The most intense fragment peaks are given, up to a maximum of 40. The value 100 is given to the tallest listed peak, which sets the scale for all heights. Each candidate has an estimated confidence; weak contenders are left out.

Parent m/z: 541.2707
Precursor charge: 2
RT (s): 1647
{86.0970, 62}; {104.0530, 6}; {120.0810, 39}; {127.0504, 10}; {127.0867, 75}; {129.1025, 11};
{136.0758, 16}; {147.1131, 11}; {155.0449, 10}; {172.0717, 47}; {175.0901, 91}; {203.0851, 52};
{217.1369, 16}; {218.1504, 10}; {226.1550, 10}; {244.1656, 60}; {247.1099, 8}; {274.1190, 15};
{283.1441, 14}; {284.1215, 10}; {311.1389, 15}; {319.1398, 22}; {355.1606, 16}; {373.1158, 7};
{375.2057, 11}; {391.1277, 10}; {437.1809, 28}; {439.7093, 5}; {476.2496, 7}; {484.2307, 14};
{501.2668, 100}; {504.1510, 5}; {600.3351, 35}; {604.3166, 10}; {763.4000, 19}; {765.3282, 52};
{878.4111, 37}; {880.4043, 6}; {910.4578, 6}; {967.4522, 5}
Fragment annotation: 147.1131 (y1) | 218.1504 (y2) | 501.2668 (y5) | 600.3351 (y6) | 763.4000 (y7) | 172.0717 (b2) | 319.1398 (b3) | 129.1025 (y1-H2O) | 155.0449 (b2-NH3) | 355.1606 (internal PGEA) | 120.0810 (imm F) | 136.0758 (imm Y)
Peptide call: GNFYVPGEAK [99%]
Formula: C50H72N12O15 | Theoretical neutral mass: 1080.5240 Da | Matched intensity: 34% | Bond coverage: 6 of 9 | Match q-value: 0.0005 | Source protein: Large ribosomal subunit protein uL30 (PSYICH_LOCUS6623, A0A9P0GEJ5) | Taxon: Psylliodes chrysocephalus | Precursor neutral mass: 1080.527 Da | Order not shown by the fragments: G1-N2, P6-E8

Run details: The specimen is from Psylliodes chrysocephalus. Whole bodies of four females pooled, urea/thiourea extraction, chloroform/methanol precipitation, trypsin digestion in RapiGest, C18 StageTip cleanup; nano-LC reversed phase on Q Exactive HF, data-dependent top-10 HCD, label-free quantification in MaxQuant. The sample: material: whole body, adult females (pool of 4). The enzyme used for digestion was trypsin. The experiment used HCD for fragmentation.